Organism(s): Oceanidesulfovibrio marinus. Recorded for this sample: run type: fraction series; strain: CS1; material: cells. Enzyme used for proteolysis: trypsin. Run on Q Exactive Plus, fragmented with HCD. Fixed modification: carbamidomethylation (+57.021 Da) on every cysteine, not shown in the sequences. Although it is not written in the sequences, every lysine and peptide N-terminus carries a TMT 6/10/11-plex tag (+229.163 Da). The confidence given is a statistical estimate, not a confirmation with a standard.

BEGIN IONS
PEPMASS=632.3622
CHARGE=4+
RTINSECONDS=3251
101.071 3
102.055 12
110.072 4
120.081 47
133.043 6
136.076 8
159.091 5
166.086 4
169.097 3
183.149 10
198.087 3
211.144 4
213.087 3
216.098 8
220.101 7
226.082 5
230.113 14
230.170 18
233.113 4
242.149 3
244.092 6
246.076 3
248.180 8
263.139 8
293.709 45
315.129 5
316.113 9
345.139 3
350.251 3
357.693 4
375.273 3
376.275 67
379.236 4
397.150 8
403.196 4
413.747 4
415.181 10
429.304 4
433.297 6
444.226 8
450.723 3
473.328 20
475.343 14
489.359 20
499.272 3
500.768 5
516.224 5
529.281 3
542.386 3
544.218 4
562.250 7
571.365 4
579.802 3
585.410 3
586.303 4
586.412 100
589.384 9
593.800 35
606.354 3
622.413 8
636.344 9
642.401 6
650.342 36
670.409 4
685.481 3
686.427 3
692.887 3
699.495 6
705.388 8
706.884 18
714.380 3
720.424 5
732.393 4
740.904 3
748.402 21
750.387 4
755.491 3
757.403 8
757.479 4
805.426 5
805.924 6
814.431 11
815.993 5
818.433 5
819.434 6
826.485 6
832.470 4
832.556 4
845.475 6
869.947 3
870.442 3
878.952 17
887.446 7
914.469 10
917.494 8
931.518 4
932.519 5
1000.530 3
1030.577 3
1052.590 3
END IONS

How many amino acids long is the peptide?
18 residues.

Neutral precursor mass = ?
2525.420 Da, i.e. (m/z − 1.00728) × 4.

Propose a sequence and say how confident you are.
YLEDHLGEILTNEALPLK - 99%

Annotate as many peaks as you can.
102.055 -> E immonium | 110.072 -> H immonium | 136.076 -> Y immonium | 183.149 -> LP-28 internal | 198.087 -> TN-18 internal | 211.144 -> LP internal | 216.098 -> TN internal | 226.082 -> NE-18 internal | 230.170 -> cleaved tag | 244.092 -> NE internal | 293.709 -> y3(2+) | 315.129 -> NEA internal | 345.139 -> TNE internal | 350.251 -> y4(2+) | 376.275 -> y1 | 444.226 -> b5(2+) | 489.359 -> y2 | 500.768 -> b6(2+) | 529.281 -> b7(2+) | 586.412 -> y3 | 593.800 -> b8(2+) | 650.342 -> b9(2+) | 699.495 -> y4 | 706.884 -> b10(2+) | 748.402 -> b11-18(2+) | 750.387 -> b4 | 757.403 -> b11(2+) | 805.426 -> b12-18(2+) | 805.924 -> b12-18(2+) iso1 | 814.431 -> b12(2+) | 869.947 -> b13-18(2+) | 870.442 -> b13-17(2+) | 878.952 -> b13(2+) | 887.446 -> b5 | 914.469 -> b14(2+) | 1000.530 -> b6

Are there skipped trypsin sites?
None were missed.